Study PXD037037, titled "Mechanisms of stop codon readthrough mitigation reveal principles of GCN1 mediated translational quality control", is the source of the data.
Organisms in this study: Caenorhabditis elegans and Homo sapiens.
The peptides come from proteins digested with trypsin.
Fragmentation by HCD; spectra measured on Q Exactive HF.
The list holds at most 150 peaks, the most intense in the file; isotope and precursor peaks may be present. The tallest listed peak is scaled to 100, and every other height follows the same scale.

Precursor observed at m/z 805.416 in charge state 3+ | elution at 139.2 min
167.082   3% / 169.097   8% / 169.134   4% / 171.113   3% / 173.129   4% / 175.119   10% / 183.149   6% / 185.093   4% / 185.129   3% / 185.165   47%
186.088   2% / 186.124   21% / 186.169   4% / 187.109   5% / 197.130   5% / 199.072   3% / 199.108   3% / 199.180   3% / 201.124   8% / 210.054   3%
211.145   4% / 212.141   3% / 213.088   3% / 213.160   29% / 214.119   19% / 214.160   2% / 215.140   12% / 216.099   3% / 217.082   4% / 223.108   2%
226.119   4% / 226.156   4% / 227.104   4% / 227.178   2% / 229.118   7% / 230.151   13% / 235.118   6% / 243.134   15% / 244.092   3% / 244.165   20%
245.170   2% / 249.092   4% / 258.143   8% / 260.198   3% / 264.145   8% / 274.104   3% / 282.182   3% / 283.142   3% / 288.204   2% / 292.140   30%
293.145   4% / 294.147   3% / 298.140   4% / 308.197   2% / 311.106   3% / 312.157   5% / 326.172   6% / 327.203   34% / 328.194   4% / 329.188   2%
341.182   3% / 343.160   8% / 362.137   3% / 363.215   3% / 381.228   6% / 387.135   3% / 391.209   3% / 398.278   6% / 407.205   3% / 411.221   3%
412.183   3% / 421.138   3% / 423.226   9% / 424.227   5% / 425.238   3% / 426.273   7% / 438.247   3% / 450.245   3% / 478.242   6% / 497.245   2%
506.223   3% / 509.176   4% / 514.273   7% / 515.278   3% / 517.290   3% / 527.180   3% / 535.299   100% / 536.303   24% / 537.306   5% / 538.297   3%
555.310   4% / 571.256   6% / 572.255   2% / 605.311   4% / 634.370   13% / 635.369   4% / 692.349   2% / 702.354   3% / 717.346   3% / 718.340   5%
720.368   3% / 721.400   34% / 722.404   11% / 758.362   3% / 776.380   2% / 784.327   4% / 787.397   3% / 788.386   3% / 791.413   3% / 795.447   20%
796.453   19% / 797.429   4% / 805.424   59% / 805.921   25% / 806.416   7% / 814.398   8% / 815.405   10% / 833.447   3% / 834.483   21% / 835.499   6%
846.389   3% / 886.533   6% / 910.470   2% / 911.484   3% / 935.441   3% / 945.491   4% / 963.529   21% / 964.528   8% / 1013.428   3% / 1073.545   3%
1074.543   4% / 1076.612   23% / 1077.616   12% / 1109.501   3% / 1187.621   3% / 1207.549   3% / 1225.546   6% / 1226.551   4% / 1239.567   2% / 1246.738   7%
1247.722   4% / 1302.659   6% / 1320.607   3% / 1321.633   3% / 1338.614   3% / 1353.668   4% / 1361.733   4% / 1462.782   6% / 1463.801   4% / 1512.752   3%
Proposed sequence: LVNVESYM[Oxidation]TDGILEISVPGHPK
ID confidence: 0.99
Formula: C107H172N26O35S
Theoretical neutral mass: 2413.2199 Da
Explained intensity: 60%
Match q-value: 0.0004
Protein's organism: Caenorhabditis elegans
Observed mass: 2413.226 Da
What each peak is: 169.097 SV-18 internal | 169.134 VP-28 internal | 171.113 GI internal | 173.129 IS-28 internal | 185.165 a2 | 186.124 VN-28 internal | 186.169 a2+i | 187.109 SV internal | 197.130 VP internal | 199.072 ES-18 internal | 199.180 IL-28 internal | 201.124 IS internal | 213.160 b2 | 214.119 VN internal | 215.140 LE-28 internal | 217.082 ES internal | 226.156 y2-18 | 227.178 IL internal | 229.118 VE internal | 235.118 HP internal | 243.134 LE internal | 244.165 y2 | 245.170 y2+i | 249.092 M[Oxidation]T internal | 274.104 TDG internal | 292.140 PGH internal | 293.145 PGH internal+i | 311.106 YM[Oxidation] internal | 327.203 b3 | 341.182 SVPG internal | 343.160 NVE internal | 363.215 y3-18 | 381.228 y3 | 391.209 VPGH internal | 398.278 a4 | 421.138 M[Oxidation]TDG internal | 426.273 b4 | 438.247 y4 | 527.180 ESYM[Oxidation] internal | 535.299 y5 | 536.303 y5+i | 537.306 y5+2i | 538.297 b5-17 | 555.310 b5 | 634.370 y6 | 635.369 y6+i | 721.400 y7 | 722.404 y7+i | 787.397 b7-18 | 788.386 b7-17 | 834.483 y8 | 963.529 y9 | 964.528 y9+i | 1076.612 y10 | 1077.616 y10+i | 1207.549 b11-18 | 1225.546 b11 | 1226.551 b11+i | 1246.738 y12 | 1320.607 b12-18 | 1338.614 b12 | 1361.733 y13 | 1462.782 y14